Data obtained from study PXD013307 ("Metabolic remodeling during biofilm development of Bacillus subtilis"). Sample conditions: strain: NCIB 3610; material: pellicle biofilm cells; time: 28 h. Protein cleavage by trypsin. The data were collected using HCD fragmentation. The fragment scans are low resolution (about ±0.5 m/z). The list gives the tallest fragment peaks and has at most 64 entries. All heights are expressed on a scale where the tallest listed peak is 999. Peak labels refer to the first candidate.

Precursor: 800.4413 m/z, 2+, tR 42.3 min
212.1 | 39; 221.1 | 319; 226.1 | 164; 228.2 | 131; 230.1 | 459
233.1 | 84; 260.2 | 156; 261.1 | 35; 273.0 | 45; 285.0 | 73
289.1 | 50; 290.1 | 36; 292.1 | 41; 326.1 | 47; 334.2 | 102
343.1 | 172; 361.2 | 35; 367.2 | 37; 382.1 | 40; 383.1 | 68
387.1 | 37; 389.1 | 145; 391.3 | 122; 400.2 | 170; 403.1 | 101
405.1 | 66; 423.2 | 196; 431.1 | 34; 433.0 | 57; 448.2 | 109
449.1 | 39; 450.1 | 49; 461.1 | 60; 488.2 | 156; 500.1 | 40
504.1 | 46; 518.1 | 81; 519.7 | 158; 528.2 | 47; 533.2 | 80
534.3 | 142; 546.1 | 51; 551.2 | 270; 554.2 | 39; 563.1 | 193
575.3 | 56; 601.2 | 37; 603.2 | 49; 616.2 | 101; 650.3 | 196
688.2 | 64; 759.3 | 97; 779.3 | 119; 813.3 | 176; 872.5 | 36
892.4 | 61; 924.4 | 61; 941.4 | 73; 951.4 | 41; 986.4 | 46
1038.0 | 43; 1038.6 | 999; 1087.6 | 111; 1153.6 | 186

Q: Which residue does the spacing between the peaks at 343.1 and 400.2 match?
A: The gap equals 57.1 and corresponds to glycine (G), which has a residue mass of 57.0.

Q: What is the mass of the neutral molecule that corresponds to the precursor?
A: 1598.868 Da, i.e. (m/z − 1.00728) × 2.

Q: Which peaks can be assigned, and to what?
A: y4 at 461.1, y5 at 575.3, y6 at 688.2, y7 at 759.3, y8 at 872.5, y9 at 986.4, y10 at 1087.6, b2 at 230.1, b3 at 343.1, b4 at 400.2, b2-H2O at 212.1, b3-NH3 at 326.1, b4-H2O at 382.1, b4-NH3 at 383.1

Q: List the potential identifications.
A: TQIGLTNLALNNAEK
Probability correct: 99%
Close rivals: none found

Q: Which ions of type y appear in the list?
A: y4, y5, y6, y7, y8, y9 and y10.

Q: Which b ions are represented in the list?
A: b2, b3 and b4.

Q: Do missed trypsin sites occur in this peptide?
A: Missed cleavages: none.